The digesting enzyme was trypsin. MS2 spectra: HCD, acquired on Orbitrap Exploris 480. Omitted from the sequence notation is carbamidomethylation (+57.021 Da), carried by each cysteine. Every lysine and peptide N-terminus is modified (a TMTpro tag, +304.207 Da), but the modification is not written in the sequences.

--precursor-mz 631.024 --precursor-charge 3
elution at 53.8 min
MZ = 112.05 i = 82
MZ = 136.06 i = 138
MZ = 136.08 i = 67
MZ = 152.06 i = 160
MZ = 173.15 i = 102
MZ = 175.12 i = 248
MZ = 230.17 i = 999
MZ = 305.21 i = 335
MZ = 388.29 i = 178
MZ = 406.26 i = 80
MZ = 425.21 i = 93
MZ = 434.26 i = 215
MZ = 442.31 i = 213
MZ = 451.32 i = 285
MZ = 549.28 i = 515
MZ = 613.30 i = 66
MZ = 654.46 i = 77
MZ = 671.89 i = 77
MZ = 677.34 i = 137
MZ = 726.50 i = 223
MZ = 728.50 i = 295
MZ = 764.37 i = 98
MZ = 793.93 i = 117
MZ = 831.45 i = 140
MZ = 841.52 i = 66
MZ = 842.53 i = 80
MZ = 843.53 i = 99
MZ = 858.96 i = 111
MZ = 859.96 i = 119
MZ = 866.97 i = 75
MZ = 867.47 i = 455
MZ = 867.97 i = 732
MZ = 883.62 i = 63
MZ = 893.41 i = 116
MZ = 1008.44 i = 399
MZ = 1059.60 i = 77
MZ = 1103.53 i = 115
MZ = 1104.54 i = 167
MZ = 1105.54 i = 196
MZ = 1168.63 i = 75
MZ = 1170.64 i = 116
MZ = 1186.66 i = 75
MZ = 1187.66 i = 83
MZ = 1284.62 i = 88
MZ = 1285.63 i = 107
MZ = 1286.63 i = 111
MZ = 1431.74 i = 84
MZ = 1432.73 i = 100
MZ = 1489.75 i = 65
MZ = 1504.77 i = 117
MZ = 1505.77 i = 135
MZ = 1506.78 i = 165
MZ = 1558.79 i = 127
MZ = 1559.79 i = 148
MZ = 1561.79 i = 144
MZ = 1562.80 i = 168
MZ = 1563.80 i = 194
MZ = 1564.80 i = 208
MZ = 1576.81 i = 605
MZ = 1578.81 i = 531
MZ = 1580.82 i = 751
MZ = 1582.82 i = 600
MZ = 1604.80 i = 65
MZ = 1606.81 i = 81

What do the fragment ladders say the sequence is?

With a charge of 3+, the precursor at m/z 631.024 amounts to 1890.050 Da as a neutral molecule.

For the b series, read from the N-terminus and start from a proton (1.007):
b1 434.26: +433.25 = E with the terminal +304.21
b2 549.28: +115.02 = D
b3 677.34: +128.06 = Q
b4 764.37: +87.03 = S
b5 893.41: +129.04 = E
b6 1008.44: +115.03 = D
Gap between the last b ion and the whole peptide (MH+, less water): 864.61 = tentatively K(+304.21) + K(+304.21)

The steps fix EDQSED(864.61 Da), where a mass stands for residues that they leave open.

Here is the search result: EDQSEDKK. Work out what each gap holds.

864.61 = K(+304.21)K(+304.21) (calculated 864.604)
Peptide mass: 1890.052 Da (calculated).

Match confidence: high, 99%
Annotation: {"305.21": "whole tag", "406.26": "a1", "434.26": "b1", "442.31": "y2++", "451.32": "y1", "549.28": "b2", "671.89": "y6++", "677.34": "b3", "764.37": "b4", "883.62": "y2", "893.41": "b5", "1008.44": "b6"}